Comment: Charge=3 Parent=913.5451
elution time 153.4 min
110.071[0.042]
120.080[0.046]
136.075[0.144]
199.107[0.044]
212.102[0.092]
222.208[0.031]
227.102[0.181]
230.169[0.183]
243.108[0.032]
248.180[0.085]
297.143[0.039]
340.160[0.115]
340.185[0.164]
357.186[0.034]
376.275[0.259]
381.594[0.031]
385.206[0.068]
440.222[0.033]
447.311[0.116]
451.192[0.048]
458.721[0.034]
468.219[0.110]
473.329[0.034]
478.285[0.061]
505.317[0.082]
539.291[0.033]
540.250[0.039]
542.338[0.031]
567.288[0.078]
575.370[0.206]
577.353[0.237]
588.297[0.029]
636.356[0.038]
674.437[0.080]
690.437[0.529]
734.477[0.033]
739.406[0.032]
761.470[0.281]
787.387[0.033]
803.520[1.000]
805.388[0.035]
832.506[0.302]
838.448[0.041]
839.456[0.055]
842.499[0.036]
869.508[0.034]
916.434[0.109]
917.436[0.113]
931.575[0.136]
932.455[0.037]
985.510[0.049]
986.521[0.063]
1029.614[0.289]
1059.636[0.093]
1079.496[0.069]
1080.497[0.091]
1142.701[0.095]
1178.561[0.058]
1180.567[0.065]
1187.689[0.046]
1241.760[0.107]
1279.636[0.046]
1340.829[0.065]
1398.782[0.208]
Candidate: [TMT6plex]-TFVIIPELVVPNQQVASVQAK[TMT6plex] (confidence 0.99)
Elemental formula: C121[13C]8H214N28[15N]2O34 | Calculated mass: 2737.6148 Da | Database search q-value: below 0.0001 | Taxon: Felis catus | Observed mass: 2737.613 Da | Order not shown by the fragments: T1-F2, P6-E7, P11-N12
Peak identities:
y(1) 376.275
y(2) 447.311
y(3) 575.370
y(4) 674.437
y(5) 761.470
y(6) 832.506
y(7) 931.575
y(8) 1059.636
y(9) 1187.689
y(11) 1398.782
b(2) 478.285
b(3) 577.353
b(4) 690.437
b(5) 803.520
b(7) 1029.614
b(8) 1142.701
b(9) 1241.760
b(10) 1340.829
internal PE-CO 199.107
internal PN 212.102
internal PE 227.102
internal NQ 243.108
internal PNQ 340.160
internal IPE 340.185
internal PNQQ 468.219
internal PNQQV 567.288
imm. F 120.080
cleaved tag 230.169

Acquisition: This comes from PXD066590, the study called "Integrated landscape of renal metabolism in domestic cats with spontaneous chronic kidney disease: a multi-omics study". The sample is from Felis catus. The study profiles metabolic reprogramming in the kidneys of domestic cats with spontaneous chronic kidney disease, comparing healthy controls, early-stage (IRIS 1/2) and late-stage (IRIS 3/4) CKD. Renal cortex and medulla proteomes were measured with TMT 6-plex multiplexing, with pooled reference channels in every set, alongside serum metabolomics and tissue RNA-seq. Digestion enzyme: trypsin. The mass spectrometer was Orbitrap Fusion Lumos.